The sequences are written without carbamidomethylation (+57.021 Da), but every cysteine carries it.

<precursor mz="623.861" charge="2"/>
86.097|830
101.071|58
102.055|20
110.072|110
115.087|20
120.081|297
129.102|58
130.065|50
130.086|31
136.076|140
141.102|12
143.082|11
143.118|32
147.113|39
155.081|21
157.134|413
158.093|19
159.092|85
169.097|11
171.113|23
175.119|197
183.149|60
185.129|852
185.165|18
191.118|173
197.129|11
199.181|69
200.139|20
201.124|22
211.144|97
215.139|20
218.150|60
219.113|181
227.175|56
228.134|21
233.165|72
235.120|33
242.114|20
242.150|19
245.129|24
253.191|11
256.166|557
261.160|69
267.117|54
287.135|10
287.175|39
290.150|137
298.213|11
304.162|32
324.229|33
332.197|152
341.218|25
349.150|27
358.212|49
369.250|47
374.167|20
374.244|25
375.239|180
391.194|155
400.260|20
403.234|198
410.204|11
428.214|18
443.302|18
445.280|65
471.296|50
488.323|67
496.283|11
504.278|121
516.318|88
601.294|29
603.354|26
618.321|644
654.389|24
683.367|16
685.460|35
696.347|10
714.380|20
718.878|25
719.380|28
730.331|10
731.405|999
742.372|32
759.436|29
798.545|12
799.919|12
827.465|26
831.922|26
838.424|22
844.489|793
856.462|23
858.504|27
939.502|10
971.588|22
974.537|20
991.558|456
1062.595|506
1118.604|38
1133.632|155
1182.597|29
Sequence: LAAFLINLSER (confidence 99%)
PTMs: none
Elemental formula: C57H95N15O16
Explained intensity: 82%
Precursor neutral mass: 1245.707 Da
Order taken from the database: none
Assigned peaks:
mz,ion
731.405,y6
185.129,b2
86.097,imm. L/I
844.489,y7
618.321,y5
256.166,b3
1062.595,y9
991.558,y8
157.134,a2
120.081,imm. F
403.234,b4
175.119,y1
219.113,int(AF)
375.239,a4
191.118,int(AF-CO)
391.194,y3
1133.632,y10
332.197,int(AFL)
290.150,int(AAF)
504.278,y4
516.318,b5
233.165,int(FL-CO)
199.181,int(LI-CO)
261.160,int(FL)
488.323,a5
445.280,int(AFLI)
227.175,int(LI)
304.162,y2
601.294,y5-NH3
827.465,y7-NH3
341.218,int(LIN)
374.244,int(FLI)
201.124,int(LS)
228.134,int(IN)
115.087,int(AA-CO)
974.537,y8-NH3
374.167,y3-NH3
200.139,int(IN-CO)
714.380,y6-NH3
102.055,imm. E
158.093,y1-NH3
143.082,int(AA)
496.283,y8^2+
287.135,y2-NH3

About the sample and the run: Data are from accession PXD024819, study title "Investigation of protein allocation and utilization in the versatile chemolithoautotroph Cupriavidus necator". Organism(s): Cupriavidus necator H16. Digested with trypsin. Which instrument and fragmentation? Q Exactive HF and HCD.